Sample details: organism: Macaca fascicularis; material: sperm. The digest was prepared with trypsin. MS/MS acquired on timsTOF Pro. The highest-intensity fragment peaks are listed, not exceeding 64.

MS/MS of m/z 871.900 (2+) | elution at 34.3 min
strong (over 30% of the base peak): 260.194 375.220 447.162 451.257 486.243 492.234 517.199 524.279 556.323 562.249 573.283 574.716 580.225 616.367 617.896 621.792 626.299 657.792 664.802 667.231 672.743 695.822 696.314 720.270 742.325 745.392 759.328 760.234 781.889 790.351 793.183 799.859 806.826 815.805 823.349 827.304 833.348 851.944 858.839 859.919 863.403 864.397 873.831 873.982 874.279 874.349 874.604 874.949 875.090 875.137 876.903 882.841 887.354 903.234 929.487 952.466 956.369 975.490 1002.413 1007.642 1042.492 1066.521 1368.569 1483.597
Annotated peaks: 1483.597 b12, 375.220 y3, 742.325 b12^2, 451.257 y7^2, 616.367 y5, 573.283 y9^2, 580.225 b5-18, 790.351 b13-17^2, 260.194 y2, 486.243 y4-17, 745.392 y6, 863.403 precursor-17^2, 1368.569 b11, 621.792 y10-18^2
Sequence: [Gln->pyro-Glu]-QIEEDEDREIQDIK (strong, 90%)
Modified residues: cyclisation to pyroglutamate on the N-terminus | Bond coverage: 6 of 13 | Neutral mass: 1741.785 Da